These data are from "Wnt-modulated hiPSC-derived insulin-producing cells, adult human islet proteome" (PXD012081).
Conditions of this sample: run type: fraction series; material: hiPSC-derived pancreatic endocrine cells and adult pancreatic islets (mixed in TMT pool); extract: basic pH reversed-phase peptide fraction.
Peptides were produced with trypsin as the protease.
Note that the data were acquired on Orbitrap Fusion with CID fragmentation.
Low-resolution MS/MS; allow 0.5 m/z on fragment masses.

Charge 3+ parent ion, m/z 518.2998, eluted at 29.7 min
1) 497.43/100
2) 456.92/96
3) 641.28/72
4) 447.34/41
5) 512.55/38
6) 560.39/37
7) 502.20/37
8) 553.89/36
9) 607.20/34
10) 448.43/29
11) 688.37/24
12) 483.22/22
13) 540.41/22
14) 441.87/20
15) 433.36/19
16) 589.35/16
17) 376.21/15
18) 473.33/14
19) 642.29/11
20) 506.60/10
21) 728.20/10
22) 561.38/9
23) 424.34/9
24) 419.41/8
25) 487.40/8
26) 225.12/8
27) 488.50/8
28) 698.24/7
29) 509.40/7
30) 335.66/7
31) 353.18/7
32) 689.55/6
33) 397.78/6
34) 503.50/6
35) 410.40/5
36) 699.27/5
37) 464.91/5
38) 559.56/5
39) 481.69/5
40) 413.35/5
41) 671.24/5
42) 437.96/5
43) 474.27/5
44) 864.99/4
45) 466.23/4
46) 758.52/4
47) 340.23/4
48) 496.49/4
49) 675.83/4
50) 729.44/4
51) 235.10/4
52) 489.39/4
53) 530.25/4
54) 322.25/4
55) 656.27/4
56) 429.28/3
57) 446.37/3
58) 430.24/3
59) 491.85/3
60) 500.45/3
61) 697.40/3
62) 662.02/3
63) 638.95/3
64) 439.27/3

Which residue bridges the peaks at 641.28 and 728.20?
For a gap of 86.92, the match is serine (S), with residue mass 87.03.

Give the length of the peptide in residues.
11 residues in total.

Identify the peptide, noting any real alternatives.
(tmt)-GAAPDSHQLAK(tmt), probability 99%

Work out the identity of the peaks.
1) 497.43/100 b8^2
2) 456.92/96 y6^2
3) 641.28/72 b5
4) 447.34/41 y2
5) 512.55/38 p-H2O^3
6) 560.39/37 y3
7) 502.20/37 none
8) 553.89/36 b9^2
9) 607.20/34 none
10) 448.43/29 none
11) 688.37/24 y4
12) 483.22/22 none
13) 540.41/22 none
14) 441.87/20 none
15) 433.36/19 b7^2
16) 589.35/16 b10^2 or y9-H2O^2
17) 376.21/15 y1
18) 473.33/14 none
19) 642.29/11 b5 iso1
20) 506.60/10 none
21) 728.20/10 b6
22) 561.38/9 y3 iso1
23) 424.34/9 b7-H2O^2
24) 419.41/8 none
25) 487.40/8 none
26) 225.12/8 none
27) 488.50/8 none
28) 698.24/7 none
29) 509.40/7 none
30) 335.66/7 none
31) 353.18/7 none
32) 689.55/6 y4 iso1
33) 397.78/6 none
34) 503.50/6 none
35) 410.40/5 none
36) 699.27/5 none
37) 464.91/5 none
38) 559.56/5 none
39) 481.69/5 none
40) 413.35/5 y5^2
41) 671.24/5 none
42) 437.96/5 none
43) 474.27/5 none
44) 864.99/4 none
45) 466.23/4 none
46) 758.52/4 none
47) 340.23/4 none
48) 496.49/4 none
49) 675.83/4 none
50) 729.44/4 none
51) 235.10/4 none
52) 489.39/4 none
53) 530.25/4 none
54) 322.25/4 none
55) 656.27/4 none
56) 429.28/3 none
57) 446.37/3 none
58) 430.24/3 none
59) 491.85/3 none
60) 500.45/3 none
61) 697.40/3 none
62) 662.02/3 none
63) 638.95/3 none
64) 439.27/3 none

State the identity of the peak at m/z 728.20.
The ion b6 accounts for m/z 728.20: the first 6 residues (GAAPDS), charge 1+.

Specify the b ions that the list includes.
b5, b6, b7, b8 and b9.